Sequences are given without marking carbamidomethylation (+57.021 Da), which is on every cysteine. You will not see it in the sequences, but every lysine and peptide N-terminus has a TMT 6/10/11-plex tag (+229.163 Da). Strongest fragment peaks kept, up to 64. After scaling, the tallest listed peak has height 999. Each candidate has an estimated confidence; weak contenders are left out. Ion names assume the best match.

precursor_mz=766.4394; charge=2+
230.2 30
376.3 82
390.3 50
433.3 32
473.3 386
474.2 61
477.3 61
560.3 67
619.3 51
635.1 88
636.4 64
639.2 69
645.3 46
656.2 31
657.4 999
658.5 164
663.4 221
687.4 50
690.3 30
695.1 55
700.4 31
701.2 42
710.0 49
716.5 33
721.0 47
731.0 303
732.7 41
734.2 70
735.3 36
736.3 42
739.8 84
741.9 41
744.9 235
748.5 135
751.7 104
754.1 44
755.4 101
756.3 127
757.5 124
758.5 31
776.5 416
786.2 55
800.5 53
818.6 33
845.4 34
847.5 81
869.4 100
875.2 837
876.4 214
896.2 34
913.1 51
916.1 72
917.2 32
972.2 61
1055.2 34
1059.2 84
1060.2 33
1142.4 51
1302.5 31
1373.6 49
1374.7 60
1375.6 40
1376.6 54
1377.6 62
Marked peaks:
| m/z | ion |
|---|---|
| 376.3 | y1 +K |
| 473.3 | y2 +P |
| 560.3 | y3 +S |
| 657.4 | y4 +P |
| 756.3 | y5 +V |
| 869.4 | y6 +L |
| 390.3 | b1 +C |
| 477.3 | b2 +S |
| 663.4 | b3 +W |
| 776.5 | b4 +L |
| 875.2 | b5 +V |
| 1059.2 | b7 +PS |
| 645.3 | b3-18 |
| 635.1 | a3 |
| 748.5 | a4 |
| 847.5 | a5 |
| 474.2 | y2 isotope |
| 658.5 | y4 isotope |
| 876.4 | b5 isotope |
| 1060.2 | b7 isotope |
Suggested sequence: CSWLVPSPK (confidence 0.99)
Mods: only the fixed ones; Calculated monoisotopic mass: 1530.8634 Da; Intensity explained: 61%; Backbone bonds with an ion: 8 of 8; Organism: Homo sapiens; Observed mass: 1530.864 Da; Stretches of unproven order: none

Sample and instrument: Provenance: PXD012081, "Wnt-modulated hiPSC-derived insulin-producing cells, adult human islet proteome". Species: Homo sapiens. The sample was digested using trypsin. Instrument: Orbitrap Fusion; fragmentation: CID. Fragment masses are of low resolution, good to about 0.5 m/z.